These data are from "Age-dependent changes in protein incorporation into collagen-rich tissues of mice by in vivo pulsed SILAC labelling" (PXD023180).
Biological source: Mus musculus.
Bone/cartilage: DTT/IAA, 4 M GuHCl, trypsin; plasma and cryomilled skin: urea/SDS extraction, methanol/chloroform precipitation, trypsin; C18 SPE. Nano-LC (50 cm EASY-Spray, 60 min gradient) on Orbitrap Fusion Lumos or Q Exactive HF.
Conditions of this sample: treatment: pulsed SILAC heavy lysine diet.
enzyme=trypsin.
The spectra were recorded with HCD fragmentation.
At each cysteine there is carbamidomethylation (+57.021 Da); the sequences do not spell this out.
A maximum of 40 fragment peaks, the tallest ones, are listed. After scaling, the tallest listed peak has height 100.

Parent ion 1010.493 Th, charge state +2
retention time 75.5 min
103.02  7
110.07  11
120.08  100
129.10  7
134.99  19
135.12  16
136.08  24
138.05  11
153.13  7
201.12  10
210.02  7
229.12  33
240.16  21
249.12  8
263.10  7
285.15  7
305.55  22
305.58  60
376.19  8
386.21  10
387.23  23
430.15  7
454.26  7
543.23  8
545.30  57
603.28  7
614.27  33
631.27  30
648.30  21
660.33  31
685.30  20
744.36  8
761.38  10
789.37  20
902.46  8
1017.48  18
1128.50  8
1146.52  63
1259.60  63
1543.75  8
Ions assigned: {"153.13": "y1", "240.16": "y2", "387.23": "y3", "545.30": "y5", "660.33": "y6", "789.37": "y7", "902.46": "y8", "1017.48": "y9", "1146.52": "y10", "1259.60": "y11", "1543.75": "y14", "229.12": "b2", "376.19": "b3", "648.30": "b6", "761.38": "b7", "135.12": "y1-H2O", "631.27": "b6-NH3", "744.36": "b7-NH3", "201.12": "a2", "249.12": "int FT", "263.10": "int DF", "285.15": "int GNL", "120.08": "Imm-F"}
Possible sequences:
#1 LDFTGNLIEDIEDGTFSK[+6.0201]	0.99
Chemical formula: C83[13C]6H136N20O33
Matched intensity: 68%
From protein: Mimecan (Ogn, Q62000)
Location: 148-165
Organism: Mus musculus
Measured neutral mass: 2018.971 Da